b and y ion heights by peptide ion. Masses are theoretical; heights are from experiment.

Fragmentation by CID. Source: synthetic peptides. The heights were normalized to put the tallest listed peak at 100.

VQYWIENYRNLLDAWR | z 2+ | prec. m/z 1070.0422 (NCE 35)
361.198/4 = y(2)
391.198/2 = b(3)
432.235/71 = y(3)
547.262/5 = y(4)
603.823/3 = y(9)^2+
626.809/1 = b(9)^2+
660.346/16 = y(5)
690.361/3 = b(5)
725.365/3 = y(11)^2+
740.373/1 = b(11)^2+
773.430/8 = y(6)
781.907/4 = y(12)^2+
796.915/1 = b(12)^2+
819.404/4 = b(6)
854.428/2 = b(13)^2+
874.947/6 = y(13)^2+
887.473/13 = y(7)
889.947/5 = b(14)^2+
933.446/3 = b(7)
956.479/12 = y(14)^2+
982.986/2 = b(15)^2+
1020.508/6 = y(15)^2+
1043.574/2 = y(8)
1096.510/2 = b(8)
1206.638/1 = y(9)
1252.611/9 = b(9)
1320.681/5 = y(10)
1366.654/4 = b(10)
1449.723/1 = y(11)
1479.738/3 = b(11)
1592.822/6 = b(12)
1707.849/100 = b(13)
1778.886/5 = b(14)
1964.965/6 = b(15)

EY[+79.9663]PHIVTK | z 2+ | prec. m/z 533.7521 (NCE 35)
230.660/7 = y(4)^2+
248.160/25 = y(2)
347.229/54 = y(3)
360.641/1 = b(5)^2+
373.080/39 = b(2)
460.313/15 = y(4)
469.231/17 = y(7)^2+
470.132/8 = b(3)
597.372/2 = y(5)
607.191/3 = b(4)
694.425/100 = y(6)
720.275/13 = b(5)
819.344/7 = b(6)
920.391/6 = b(7)

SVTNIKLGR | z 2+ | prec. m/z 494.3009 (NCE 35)
175.119/5 = y(1)
187.108/12 = b(2)
232.140/12 = y(2)
288.155/9 = b(3)
345.224/21 = y(3)
350.727/5 = y(6)^2+
378.734/7 = b(7)^2+
401.251/100 = y(7)^2+
402.198/6 = b(4)
407.245/3 = b(8)^2+
450.785/11 = y(8)^2+
473.319/32 = y(4)
515.282/2 = b(5)
586.404/2 = y(5)
643.377/11 = b(6)
700.446/13 = y(6)
756.461/12 = b(7)
801.494/30 = y(7)
813.483/7 = b(8)

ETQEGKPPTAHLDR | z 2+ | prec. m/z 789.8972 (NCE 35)
453.743/3 = y(8)^2+
488.199/2 = b(4)
540.289/3 = y(4)
545.220/3 = b(5)
546.301/3 = y(10)^2+
611.326/3 = y(5)
673.315/3 = b(6)
674.852/3 = y(12)^2+
712.374/2 = y(6)
725.376/10 = y(13)^2+
809.426/5 = y(7)
906.479/100 = y(8)
1034.574/2 = y(9)
1091.596/8 = y(10)
1404.675/5 = b(13)

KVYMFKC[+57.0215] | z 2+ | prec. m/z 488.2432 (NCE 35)
179.048/35 = y(1)
228.171/9 = b(2)
307.143/10 = y(2)
374.661/5 = y(5)^2+
391.234/6 = b(3)
399.223/2 = b(6)^2+
454.212/20 = y(3)
522.274/8 = b(4)
585.252/19 = y(4)
669.343/18 = b(5)
748.316/100 = y(5)
797.438/51 = b(6)
847.384/55 = y(6)

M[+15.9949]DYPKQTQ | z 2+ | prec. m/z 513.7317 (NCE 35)
147.076/3 = y(1)
248.124/3 = y(2)
263.070/8 = b(2)
301.169/5 = y(5)^2+
376.183/2 = y(3)
426.133/24 = b(3)
440.214/12 = y(7)^2+
440.697/27 = b(7)^2+
504.278/100 = y(4)
523.186/1 = b(4)
601.330/30 = y(5)
651.281/1 = b(5)
764.394/12 = y(6)
779.339/7 = b(6)
879.421/14 = y(7)
880.387/25 = b(7)